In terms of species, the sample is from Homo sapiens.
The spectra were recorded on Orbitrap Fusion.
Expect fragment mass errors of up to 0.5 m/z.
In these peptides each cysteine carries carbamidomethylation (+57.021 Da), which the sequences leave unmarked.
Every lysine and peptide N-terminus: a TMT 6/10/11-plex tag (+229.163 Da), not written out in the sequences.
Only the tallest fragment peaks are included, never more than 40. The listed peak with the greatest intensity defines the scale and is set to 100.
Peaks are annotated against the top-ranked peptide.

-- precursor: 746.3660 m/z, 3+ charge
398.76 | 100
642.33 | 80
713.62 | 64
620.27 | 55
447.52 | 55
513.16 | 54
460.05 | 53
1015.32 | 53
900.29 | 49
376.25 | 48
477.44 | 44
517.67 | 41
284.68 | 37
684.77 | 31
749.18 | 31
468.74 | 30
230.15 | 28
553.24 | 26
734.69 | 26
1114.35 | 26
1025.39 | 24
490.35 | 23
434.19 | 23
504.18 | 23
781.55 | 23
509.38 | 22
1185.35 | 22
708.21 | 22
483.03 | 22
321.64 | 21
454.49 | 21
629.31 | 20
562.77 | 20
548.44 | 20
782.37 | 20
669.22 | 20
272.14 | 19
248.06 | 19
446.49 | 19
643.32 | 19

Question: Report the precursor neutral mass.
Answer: Neutral mass: 2236.076 Da; formula: (m/z − 1.00728) × 3.

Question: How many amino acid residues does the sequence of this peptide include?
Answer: The peptide is 17 residues long.

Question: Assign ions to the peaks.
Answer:
- y2 +PR, 272.14
- y5 +PCL, 642.33
- y5^2, 321.64
- y7 +EE, 900.29
- y8 +D, 1015.32
- y9 +V, 1114.35
- y10 +A, 1185.35
- b5^2, 447.52
- b6^2 +A, 483.03
- b10^2, 669.22
- b3-H3PO4^2, 284.68
- b5-H3PO4^2, 398.76
- b6-H3PO4^2, 434.19
- b8-H3PO4, 1025.39
- b8-H3PO4^2, 513.16
- b8-H2O^2, 553.24
- b10-H3PO4^2, 620.27
- b11-H3PO4^2, 684.77
- b12-H3PO4^2, 749.18
- b9-H3PO4^2 or b8^2, 562.77
- parent-H3PO4^3, 713.62
- y5 M+1, 643.32

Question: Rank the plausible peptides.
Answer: RLS(+79.97)LDASAVDEEPCLPR
Estimated probability: 99%
Could also be: nothing close

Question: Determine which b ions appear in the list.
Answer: b5, b6 and b10.

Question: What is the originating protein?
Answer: Rho guanine nucleotide exchange factor 18 (ARHGEF18, Q6ZSZ5), residues 92 to 108.